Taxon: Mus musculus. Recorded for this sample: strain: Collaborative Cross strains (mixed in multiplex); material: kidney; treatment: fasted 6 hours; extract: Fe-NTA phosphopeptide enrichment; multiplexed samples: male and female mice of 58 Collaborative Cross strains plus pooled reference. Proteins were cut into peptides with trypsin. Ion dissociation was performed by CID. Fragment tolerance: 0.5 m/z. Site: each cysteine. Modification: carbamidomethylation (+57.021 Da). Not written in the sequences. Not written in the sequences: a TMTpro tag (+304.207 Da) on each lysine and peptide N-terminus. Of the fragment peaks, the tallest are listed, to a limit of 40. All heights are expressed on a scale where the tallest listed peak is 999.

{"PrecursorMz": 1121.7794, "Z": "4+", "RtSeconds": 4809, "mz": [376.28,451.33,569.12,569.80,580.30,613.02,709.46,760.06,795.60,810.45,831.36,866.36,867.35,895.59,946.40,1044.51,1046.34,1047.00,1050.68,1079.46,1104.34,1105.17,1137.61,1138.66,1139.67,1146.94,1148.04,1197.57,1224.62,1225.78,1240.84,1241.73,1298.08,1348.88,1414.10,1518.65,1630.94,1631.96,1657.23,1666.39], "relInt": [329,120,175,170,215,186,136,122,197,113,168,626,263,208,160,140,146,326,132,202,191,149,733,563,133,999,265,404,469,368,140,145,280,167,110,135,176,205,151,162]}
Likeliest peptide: APS[Phospho]PEPPTEEVAAETNSTPDDLEAQDALSPETTEEK
Probability correct: 85%
Calculated mass: 4483.0824 Da; Precursor mass error: +1.4 ppm; Bond coverage: 15 of 35; Protein: NCK-interacting protein with SH3 domain (Nckipsd, Q9ESJ4); Species: Mus musculus; Neutral mass: 4483.088 Da; Residues the ladder does not order: P2-E5, P6-V11, A13-E14, P19-L28, P30-T32
Explained peaks: b1 (376.28), y1 (451.33), y2 (580.30), y8++ (613.02), y3 (709.46), b11++ (760.06), b12++ (795.60), y4 (810.45), b5 (866.36), b5 13C (867.35), b14++ (895.59), b6-NH3 or b15++ (946.40), y7 (1137.61), y7 13C (1138.66), y18++ (1146.94), y19++ (1197.57), y8 (1224.62), y8 13C (1225.78), y20++ (1240.84), y21++ (1298.08), b11 (1518.65), b28++ (1630.94)